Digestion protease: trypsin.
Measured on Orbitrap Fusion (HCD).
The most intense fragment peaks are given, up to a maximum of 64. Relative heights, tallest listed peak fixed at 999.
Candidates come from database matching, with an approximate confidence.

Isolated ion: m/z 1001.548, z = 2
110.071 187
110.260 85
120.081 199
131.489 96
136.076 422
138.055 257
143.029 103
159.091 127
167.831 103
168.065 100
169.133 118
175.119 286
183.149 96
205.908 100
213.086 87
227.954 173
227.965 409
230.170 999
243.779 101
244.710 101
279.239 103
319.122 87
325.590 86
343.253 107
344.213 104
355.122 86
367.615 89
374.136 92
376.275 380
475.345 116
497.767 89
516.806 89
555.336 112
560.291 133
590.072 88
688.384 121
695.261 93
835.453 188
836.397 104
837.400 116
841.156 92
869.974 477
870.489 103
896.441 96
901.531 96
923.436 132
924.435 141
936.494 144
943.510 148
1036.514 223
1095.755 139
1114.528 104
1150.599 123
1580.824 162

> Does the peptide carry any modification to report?
Yes - a TMT 6/10/11-plex tag on the N-terminus and a TMT 6/10/11-plex tag on K13.

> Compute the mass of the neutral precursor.
2001.081 Da, where the mass equals 2 times (m/z − 1.00728).

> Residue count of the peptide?
It contains 13 residues.

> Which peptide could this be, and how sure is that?
1) (tmt)-NSEEFSILSQYVK(tmt) | very strong, 99%

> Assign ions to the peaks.
120.081,imm F
136.076,imm Y
230.170,whole tag
344.213,b1
376.275,y1
475.345,y2
560.291,b3
836.397,b5
923.436,b6
924.435,b6 13C
1036.514,b7